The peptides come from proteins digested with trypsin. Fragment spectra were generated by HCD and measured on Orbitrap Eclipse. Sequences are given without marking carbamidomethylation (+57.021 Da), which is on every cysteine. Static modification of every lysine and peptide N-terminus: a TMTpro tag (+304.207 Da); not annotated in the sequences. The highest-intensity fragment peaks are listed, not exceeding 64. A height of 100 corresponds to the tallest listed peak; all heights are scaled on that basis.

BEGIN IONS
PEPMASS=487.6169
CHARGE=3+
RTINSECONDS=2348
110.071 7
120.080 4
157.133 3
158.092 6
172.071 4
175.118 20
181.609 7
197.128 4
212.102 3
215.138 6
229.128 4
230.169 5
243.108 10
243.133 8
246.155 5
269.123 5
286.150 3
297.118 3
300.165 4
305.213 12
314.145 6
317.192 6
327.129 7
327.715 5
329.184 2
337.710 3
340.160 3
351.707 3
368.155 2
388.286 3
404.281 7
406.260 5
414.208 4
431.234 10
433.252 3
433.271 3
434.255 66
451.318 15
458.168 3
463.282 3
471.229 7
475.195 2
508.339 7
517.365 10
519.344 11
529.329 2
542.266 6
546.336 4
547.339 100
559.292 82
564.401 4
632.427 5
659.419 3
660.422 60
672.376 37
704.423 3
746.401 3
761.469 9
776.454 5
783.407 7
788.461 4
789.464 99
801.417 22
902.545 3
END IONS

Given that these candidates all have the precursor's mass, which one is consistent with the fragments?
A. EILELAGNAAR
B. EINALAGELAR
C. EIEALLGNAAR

Option A: EILELAGNAAR. Matched ions (b and y): 12 for A, 4 for B and 6 for C.

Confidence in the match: very high
Fragment matches: 547.339 b2; 789.464 b4; 559.292 y6; 434.255 b1; 660.422 b3; 672.376 y7; 801.417 y8; 175.118 y1; 305.213 tag ion; 519.344 a2; 243.108 internal AGN; 431.234 y4; 761.469 a4; 243.133 internal LE; 471.229 y5-17; 783.407 y8-18; 542.266 y6-17; 317.192 y3; 215.138 internal LE-28; 314.145 internal AGNA; 158.092 y1-17; 406.260 a1; 632.427 a3; 246.155 y2; 229.128 y2-17; 414.208 y4-17; 172.071 internal GN; 300.165 y3-17; 902.545 b5; 529.329 b2-18